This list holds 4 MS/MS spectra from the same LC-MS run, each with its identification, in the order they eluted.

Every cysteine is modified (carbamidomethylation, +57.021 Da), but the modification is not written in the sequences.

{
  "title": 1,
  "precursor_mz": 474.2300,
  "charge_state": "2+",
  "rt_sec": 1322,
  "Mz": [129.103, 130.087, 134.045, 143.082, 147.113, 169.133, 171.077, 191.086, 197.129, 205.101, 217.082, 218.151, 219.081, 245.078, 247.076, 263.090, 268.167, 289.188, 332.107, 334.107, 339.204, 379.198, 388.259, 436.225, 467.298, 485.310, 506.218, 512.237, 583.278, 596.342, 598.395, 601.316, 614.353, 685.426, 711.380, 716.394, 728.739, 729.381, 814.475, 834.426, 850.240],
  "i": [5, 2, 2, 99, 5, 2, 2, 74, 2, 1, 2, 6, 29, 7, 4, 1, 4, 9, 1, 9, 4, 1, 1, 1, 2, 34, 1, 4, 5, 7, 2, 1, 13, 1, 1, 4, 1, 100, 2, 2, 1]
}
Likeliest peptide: SMDEPVAAK
Posterior probability: 0.99
Source protein: G-protein coupled receptor family C group 5 member C (GPRC5C, Q9NQ84)
Peaks accounted for:
| m/z | ion |
|---|---|
| 129.103 | y1-18 |
| 130.087 | y1-17 |
| 143.082 | internal AA |
| 147.113 | y1 |
| 169.133 | internal PV-28 |
| 191.086 | a2 |
| 197.129 | internal PV |
| 217.082 | internal DE-28 |
| 218.151 | y2 |
| 219.081 | b2 |
| 245.078 | internal DE |
| 247.076 | internal MD |
| 268.167 | internal PVA |
| 289.188 | y3 |
| 334.107 | b3 |
| 339.204 | internal PVAA |
| 388.259 | y4 |
| 485.310 | y5 |
| 596.342 | y6-18 |
| 614.353 | y6 |
| 729.381 | y7 |

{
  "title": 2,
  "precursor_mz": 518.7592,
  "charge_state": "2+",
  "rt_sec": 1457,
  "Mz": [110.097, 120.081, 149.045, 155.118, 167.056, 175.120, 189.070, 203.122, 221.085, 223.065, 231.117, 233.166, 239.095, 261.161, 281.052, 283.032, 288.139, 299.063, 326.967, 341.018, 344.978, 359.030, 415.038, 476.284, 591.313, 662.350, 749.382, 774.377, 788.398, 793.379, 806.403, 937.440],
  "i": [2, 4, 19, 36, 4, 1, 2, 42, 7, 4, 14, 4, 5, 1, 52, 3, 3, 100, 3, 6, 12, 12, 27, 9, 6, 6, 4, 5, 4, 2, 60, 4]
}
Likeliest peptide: VMGSAN[+0.9840]STLR
Posterior probability: 0.99
Source protein: G-protein coupled receptor family C group 5 member C (GPRC5C, Q9NQ84)
Peaks accounted for:
| m/z | ion |
|---|---|
| 175.120 | y1 |
| 203.122 | a2 |
| 231.117 | b2 |
| 288.139 | b3 |
| 476.284 | y4 |
| 591.313 | y5 |
| 662.350 | y6 |
| 749.382 | y7 |
| 788.398 | y8-18 |
| 806.403 | y8 |
| 937.440 | y9 |

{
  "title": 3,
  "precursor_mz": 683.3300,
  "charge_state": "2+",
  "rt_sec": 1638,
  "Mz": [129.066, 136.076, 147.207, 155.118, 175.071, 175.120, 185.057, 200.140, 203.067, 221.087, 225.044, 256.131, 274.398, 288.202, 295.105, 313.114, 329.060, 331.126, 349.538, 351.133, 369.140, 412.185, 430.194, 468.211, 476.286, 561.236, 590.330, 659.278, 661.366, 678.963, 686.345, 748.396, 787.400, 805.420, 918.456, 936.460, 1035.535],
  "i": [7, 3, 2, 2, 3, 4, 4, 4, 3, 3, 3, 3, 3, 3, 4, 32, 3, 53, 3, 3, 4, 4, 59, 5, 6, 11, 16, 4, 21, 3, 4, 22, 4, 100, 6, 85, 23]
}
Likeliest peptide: N[+0.9840]SQVMGSANSTLR
Posterior probability: 0.99
Source protein: G-protein coupled receptor family C group 5 member C (GPRC5C, Q9NQ84)
Peaks accounted for:
| m/z | ion |
|---|---|
| 175.071 | a2 |
| 175.120 | y1 |
| 185.057 | b2-18 |
| 203.067 | b2 |
| 288.202 | y2 |
| 313.114 | b3-18 |
| 331.126 | b3 |
| 412.185 | b4-18 |
| 430.194 | b4 |
| 476.286 | y4 |
| 561.236 | b5 |
| 590.330 | y5 |
| 661.366 | y6 |
| 748.396 | y7 |
| 787.400 | y8-18 |
| 805.420 | y8 |
| 918.456 | y9-18 |
| 936.460 | y9 |
| 1035.535 | y10 |

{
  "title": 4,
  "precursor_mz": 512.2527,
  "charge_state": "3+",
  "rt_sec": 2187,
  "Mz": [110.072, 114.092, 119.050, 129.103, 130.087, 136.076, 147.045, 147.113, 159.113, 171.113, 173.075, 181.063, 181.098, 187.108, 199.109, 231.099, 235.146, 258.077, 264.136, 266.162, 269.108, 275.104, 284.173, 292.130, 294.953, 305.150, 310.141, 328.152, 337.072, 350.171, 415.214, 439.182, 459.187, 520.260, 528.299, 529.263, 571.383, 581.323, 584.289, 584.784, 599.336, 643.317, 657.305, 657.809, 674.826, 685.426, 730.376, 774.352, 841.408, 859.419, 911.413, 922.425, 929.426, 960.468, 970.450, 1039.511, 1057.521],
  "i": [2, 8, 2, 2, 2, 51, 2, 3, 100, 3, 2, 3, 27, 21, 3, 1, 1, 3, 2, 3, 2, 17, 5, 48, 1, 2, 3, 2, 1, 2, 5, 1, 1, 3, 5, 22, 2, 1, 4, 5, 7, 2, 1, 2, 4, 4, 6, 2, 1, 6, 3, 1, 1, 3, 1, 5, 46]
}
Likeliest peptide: SVYQPTEMALMHK
Posterior probability: 0.99
Source protein: G-protein coupled receptor family C group 5 member C (GPRC5C, Q9NQ84)
Peaks accounted for:
| m/z | ion |
|---|---|
| 110.072 | imm(H) |
| 129.103 | y1-18 |
| 130.087 | y1-17 |
| 136.076 | imm(Y) |
| 147.113 | y1 |
| 159.113 | a2 |
| 171.113 | internal PT-28 |
| 181.098 | internal PT-18 |
| 187.108 | b2 |
| 199.109 | internal PT |
| 231.099 | internal TE |
| 264.136 | internal YQ-28 |
| 266.162 | y2-18 |
| 269.108 | internal MH |
| 284.173 | y2 |
| 292.130 | internal YQ |
| 310.141 | internal PTE-18 |
| 328.152 | internal PTE |
| 350.171 | b3 |
| 415.214 | y3 |
| 520.260 | y9-18^2 |
| 528.299 | y4 |
| 529.263 | y9^2 |
| 584.289 | y10-18^2 |
| 584.784 | y10-17^2 |
| 599.336 | y5 |
| 643.317 | internal PTEMAL |
| 674.826 | y11^2 |
| 730.376 | y6 |
| 841.408 | y7-18 |
| 859.419 | y7 |
| 960.468 | y8 |
| 1039.511 | y9-18 |
| 1057.521 | y9 |

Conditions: The sample was prepared from Homo sapiens. Fragmentation was done with HCD.